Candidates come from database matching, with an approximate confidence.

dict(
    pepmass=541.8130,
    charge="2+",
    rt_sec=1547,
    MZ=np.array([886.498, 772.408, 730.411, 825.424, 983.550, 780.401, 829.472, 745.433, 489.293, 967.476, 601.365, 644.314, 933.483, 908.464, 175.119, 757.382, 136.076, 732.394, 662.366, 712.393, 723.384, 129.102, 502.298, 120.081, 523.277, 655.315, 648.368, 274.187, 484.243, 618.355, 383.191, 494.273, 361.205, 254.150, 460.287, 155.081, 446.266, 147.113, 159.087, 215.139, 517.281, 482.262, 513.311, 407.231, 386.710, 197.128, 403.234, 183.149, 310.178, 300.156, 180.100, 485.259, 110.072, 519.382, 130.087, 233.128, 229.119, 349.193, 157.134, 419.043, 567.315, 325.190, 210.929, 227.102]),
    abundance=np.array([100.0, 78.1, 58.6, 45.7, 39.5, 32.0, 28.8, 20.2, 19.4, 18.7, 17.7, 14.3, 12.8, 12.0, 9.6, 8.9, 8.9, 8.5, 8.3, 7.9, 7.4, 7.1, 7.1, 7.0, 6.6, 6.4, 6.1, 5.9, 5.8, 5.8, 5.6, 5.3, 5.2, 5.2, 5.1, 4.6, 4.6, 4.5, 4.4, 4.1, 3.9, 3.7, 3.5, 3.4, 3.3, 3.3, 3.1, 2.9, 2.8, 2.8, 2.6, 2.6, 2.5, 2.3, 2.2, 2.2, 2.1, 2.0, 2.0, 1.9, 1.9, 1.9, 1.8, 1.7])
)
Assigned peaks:
y(1) 175.119
y(2) 274.187
y(3) 403.234
y(4) 502.298
y(5) 601.365
y(6) 730.411
y(7) 829.472
y(8) 886.498
y(9) 983.550
b(2) 197.128
b(3) 254.150
b(5) 482.262
y(6)-H2O 712.393
int PGVE 383.191
Best match: VPGVEVVEVR (confidence 0.99)
Elemental formula: C48H83N13O15 | Matched intensity: 41% | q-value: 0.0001 | Protein match: glutaminase (CHLRE_03g167051v5, A0A2K3DWS8) | Position in protein: 33-42 | Species: Chlamydomonas reinhardtii

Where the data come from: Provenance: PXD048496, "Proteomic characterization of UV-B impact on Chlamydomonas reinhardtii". Organism: Chlamydomonas reinhardtii. Experimental condition: material: cells, membrane-enriched pellet; treatment: UV-B; time: 16 h; medium: High Salt Medium. Cleaved with trypsin. Mass spectrometer: Q Exactive HF.